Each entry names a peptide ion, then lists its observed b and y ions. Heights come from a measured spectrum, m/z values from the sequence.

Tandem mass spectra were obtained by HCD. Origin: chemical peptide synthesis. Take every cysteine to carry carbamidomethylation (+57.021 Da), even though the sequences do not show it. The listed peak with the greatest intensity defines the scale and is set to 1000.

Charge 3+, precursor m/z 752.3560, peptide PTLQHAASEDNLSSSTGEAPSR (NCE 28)
<peaks>
1277.612[77] b12
1164.528[220] b11
1091.533[72] y11
1050.485[150] b10
1028.980[143] y20^2
978.449[979] y10
891.417[728] y9
806.416[78] b8
804.385[659] y8
719.383[191] b7
717.353[549] y7
682.826[136] b13^2
648.346[131] b6
639.310[442] b12^2
616.305[841] y6
582.768[1000] b11^2
577.309[71] b5
559.283[195] y5
525.746[304] b10^2
440.250[43] b4
430.241[323] y4
360.195[47] b7^2
359.204[225] y3
199.108[99] b2
175.119[50] y1
</peaks>

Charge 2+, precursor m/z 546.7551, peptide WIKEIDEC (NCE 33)
<peaks>
914.462[7] b7
906.424[40] y7
793.340[151] y6
785.419[26] b6
670.392[27] b5
665.245[10] y5
557.308[106] b4
536.202[25] y4
457.735[2] b7^2
428.266[17] b3
423.118[35] y3
393.213[6] b6^2
308.091[44] y2
300.171[72] b2
179.048[1000] y1
</peaks>

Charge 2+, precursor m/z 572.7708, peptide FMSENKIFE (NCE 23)
<peaks>
997.481[218] b8
997.466[218] y8
866.425[1000] y7
850.413[316] b7
779.393[66] y6
737.329[70] b6
650.351[83] y5
609.234[10] b5
536.308[26] y4
499.244[64] b8^2
499.237[64] y8^2
495.191[13] b4
433.716[14] y7^2
425.710[22] b7^2
408.213[10] y3
369.168[6] b6^2
366.148[44] b3
295.129[345] y2
279.116[325] b2
148.060[198] y1
</peaks>

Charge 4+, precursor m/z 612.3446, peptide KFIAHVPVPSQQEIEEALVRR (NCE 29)
<peaks>
925.510[17] y16^2
892.540[40] b8
875.976[526] y15^2
827.450[41] y14^2
777.915[1000] y13^2
773.425[25] y20^3
731.396[18] b13^2
729.389[116] y12^2
724.403[16] y19^3
696.419[209] b6
685.873[44] y11^2
621.844[53] y10^2
617.343[19] y16^3
614.410[10] y5
602.846[8] b11^2
597.351[205] b5
584.320[59] y15^3
557.814[22] y9^2
518.946[355] y13^3
493.293[9] y8^2
486.595[9] y12^3
460.292[22] b4
446.774[101] b8^2
436.751[8] y7^2
397.240[72] b7^2
389.255[11] b3
372.230[8] y6^2
348.713[70] b6^2
299.179[143] b5^2
276.171[6] b2
175.119[49] y1
</peaks>

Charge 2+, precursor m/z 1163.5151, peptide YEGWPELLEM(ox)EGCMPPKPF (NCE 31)
<peaks>
1790.816[351] y15
1564.721[142] y13
1451.637[157] y12
1338.553[240] y11
1209.510[152] y10
1062.475[64] y9
933.432[77] y8
895.912[67] y15^2
847.385[87] y14^2
633.267[59] b5
585.340[1000] y5
536.214[132] b4
350.135[533] b3
293.113[392] b2
263.139[298] y2
</peaks>

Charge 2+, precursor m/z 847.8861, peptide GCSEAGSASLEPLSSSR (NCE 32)
<peaks>
1390.681[104] y14
1261.638[397] y13
1190.601[763] y12
1133.580[215] y11
1046.548[364] y10
975.511[650] y9
888.479[205] y8
775.394[246] y7
646.352[1000] y6
436.215[174] y4
349.183[89] y3
305.091[92] b3
218.059[188] b2
175.119[46] y1
</peaks>

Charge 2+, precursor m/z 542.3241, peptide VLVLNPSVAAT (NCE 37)
<peaks>
893.545[14] b9
822.508[41] b8
723.440[106] b7
545.293[48] y6
539.355[198] b5
425.312[78] b4
312.228[313] b3
262.140[16] y3
213.160[1000] b2
191.103[204] y2
120.066[582] y1
</peaks>

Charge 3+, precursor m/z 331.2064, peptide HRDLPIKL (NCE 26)
<peaks>
732.415[405] b6
619.331[57] b5
583.418[26] y5
522.278[698] b4
470.334[131] y4
430.759[47] b7^2
427.777[17] y7^2
409.194[305] b3
373.281[39] y3
366.711[128] b6^2
310.169[1000] b5^2
294.167[26] b2
261.643[400] b4^2
260.197[189] y2
235.670[62] y4^2
205.101[435] b3^2
147.587[68] b2^2
132.102[349] y1
</peaks>

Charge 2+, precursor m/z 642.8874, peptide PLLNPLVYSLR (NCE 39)
<peaks>
1187.715[81] y10
1074.631[230] y9
961.547[270] y8
847.504[593] y7
750.451[66] y6
637.367[136] y5
538.298[104] y4
438.271[103] b4
324.228[167] b3
288.203[67] y2
211.144[1000] b2
175.119[792] y1
</peaks>

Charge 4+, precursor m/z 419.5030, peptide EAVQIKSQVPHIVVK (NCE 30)
<peaks>
1006.604[151] y9
791.514[154] y7
692.445[1000] y6
688.425[69] y12^2
624.395[102] y11^2
595.393[184] y5
567.853[375] y10^2
503.806[165] y9^2
492.308[278] y13^3
459.286[127] y12^3
458.334[219] y4
416.599[273] y11^3
378.905[169] y10^3
346.726[531] y6^2
345.250[141] y3
298.200[59] y5^2
246.181[153] y2
147.113[386] y1
</peaks>

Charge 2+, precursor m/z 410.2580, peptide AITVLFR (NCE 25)
<peaks>
748.472[8] y6
635.388[1000] y5
534.340[161] y4
498.329[1] b5
435.271[241] y3
385.245[7] b4
374.739[5] y6^2
322.187[51] y2
318.197[21] y5^2
286.176[43] b3
267.674[5] y4^2
185.128[198] b2
175.119[33] y1
</peaks>

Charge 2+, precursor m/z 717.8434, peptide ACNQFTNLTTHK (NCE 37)
<peaks>
1203.612[237] y10
961.510[693] y8
814.442[705] y7
713.394[283] y6
599.351[224] y5
486.267[491] y4
474.177[226] b4
385.219[482] y3
346.118[173] b3
284.172[625] y2
232.075[1000] b2
147.113[240] y1
</peaks>

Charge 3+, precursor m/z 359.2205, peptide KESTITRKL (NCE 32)
<peaks>
818.509[60] y7
816.457[74] b7
731.477[147] y6
630.430[294] y5
559.309[15] b5
517.346[1000] y4
446.225[62] b4
416.298[132] y3
409.758[38] y7^2
408.732[53] b7^2
366.242[38] y6^2
345.177[23] b3
315.719[49] y5^2
260.197[77] y2
259.176[29] y4^2
132.102[34] y1
</peaks>

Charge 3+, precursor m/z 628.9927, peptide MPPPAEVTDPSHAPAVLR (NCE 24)
<peaks>
1163.617[3] y11
1122.514[5] b11
1062.569[2] y10
947.542[24] y9
938.429[59] b9
877.465[111] y17^2
850.489[2] y8
828.939[1000] y16^2
823.402[2] b8
780.412[134] y15^2
763.457[8] y7
731.886[10] y14^2
722.354[2] b7
696.367[7] y13^2
665.808[39] b13^2
631.846[11] y12^2
630.290[23] b12^2
626.398[35] y6
582.312[4] y11^2
555.361[91] y5
531.788[3] y10^2
474.275[244] y9^2
425.748[4] y8^2
382.232[32] y7^2
326.153[66] b3
229.101[164] b2
175.119[6] y1
</peaks>